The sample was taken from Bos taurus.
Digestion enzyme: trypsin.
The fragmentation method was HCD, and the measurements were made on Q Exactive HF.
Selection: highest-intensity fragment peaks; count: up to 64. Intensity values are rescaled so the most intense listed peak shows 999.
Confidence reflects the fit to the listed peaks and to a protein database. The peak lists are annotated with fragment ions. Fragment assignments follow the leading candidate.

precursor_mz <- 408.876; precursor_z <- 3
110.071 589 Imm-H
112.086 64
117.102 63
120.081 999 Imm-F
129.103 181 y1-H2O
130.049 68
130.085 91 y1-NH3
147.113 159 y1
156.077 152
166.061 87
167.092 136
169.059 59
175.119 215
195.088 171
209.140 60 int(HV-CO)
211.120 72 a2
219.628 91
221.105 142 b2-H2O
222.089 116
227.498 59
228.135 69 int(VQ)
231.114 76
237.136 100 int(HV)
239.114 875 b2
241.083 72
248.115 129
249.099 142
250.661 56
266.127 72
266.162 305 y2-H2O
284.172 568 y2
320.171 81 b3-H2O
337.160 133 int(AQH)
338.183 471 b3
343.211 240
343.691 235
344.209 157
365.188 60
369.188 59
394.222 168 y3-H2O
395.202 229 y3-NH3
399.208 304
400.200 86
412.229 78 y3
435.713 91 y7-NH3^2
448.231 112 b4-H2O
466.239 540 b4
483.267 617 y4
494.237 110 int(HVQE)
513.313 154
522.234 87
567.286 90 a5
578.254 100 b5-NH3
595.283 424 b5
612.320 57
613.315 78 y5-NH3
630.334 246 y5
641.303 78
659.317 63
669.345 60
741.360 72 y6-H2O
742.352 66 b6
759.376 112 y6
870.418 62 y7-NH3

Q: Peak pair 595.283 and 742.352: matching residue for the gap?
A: Gap of 147.069 observed, consistent with residue mass 147.068 for phenylalanine (F).

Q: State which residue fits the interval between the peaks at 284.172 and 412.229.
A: Here the gap is 128.057, a match for glutamine (Q) with its residue mass of 128.059.

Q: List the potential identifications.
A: THVQEFAQHK
Probability: 0.99

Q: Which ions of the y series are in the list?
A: y1, y2, y3, y4, y5 and y6.